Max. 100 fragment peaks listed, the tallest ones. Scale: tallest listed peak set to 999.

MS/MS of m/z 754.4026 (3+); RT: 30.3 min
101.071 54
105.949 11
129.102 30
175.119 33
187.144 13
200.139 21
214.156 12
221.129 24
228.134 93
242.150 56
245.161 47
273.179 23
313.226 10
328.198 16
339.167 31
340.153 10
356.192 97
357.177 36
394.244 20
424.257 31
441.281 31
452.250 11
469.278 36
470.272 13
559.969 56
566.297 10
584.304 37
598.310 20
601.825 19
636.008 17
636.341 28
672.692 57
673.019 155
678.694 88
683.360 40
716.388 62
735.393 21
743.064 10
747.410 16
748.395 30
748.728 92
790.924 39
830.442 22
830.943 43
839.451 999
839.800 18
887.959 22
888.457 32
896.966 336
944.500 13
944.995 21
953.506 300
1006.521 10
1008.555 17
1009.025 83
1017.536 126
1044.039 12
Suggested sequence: GGIQLDPSKYSQAELERITR (prob. 0.99)
Mods: none | Chemical formula: C97H161N29O33 | Theoretical neutral mass: 2260.1812 Da | Precursor mass error: +2.1 ppm | Intensity explained: 84% | Protein: Glutamate dehydrogenase (Celly_1161, F0RFP1) | Species: Cellulophaga lytica | Residues whose order the peaks leave open: S11-E14, L15-E16, R17-T19
Peaks accounted for: 101.07 [immonium Q]; 175.12 [y1]; 200.14 [a3]; 214.16 [internal IQ-CO]; 228.13 [b3]; 242.15 [internal IQ]; 273.18 [y4 2+]; 328.20 [a4]; 339.17 [b4-NH3]; 356.19 [b4]; 357.18 [internal QLD]; 394.24 [y6 2+]; 441.28 [a5]; 452.25 [b5-NH3]; 469.28 [b5]; 566.30 [b6-H2O]; 584.30 [b6]; 601.83 [y10 2+]; 678.69 [y17 3+]; 683.36 [y11 2+]; 716.39 [y18 3+]; 735.39 [y19 3+]; 747.41 [y12 2+]; 748.40 [precursor-H2O 3+]; 748.73 [precursor-NH3 3+]; 790.92 [y13 2+]; 830.44 [y14-H2O 2+]; 830.94 [y14-NH3 2+]; 839.45 [y14 2+]; 887.96 [y15-H2O 2+]; 888.46 [y15-NH3 2+]; 896.97 [y15 2+]; 944.50 [y16-H2O 2+]; 945.00 [y16-NH3 2+]; 953.51 [y16 2+]; 1009.03 [y17-NH3 2+]; 1017.54 [y17 2+]; 1044.04 [b19 2+]

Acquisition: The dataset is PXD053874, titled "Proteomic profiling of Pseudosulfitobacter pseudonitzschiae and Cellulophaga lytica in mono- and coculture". Organisms in this study: Cellulophaga lytica and Pseudosulfitobacter pseudonitzschiae. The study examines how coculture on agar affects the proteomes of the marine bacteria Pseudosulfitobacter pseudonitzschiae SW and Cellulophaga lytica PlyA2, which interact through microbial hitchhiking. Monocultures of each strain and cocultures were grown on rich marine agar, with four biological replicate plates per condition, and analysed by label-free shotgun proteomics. Conditions of this sample: material: cells from agar colonies; medium: RMAR agar (1.2% agar). Cleaved with trypsin. Fragmentation was carried out by HCD, with Orbitrap Exploris 480 as the instrument.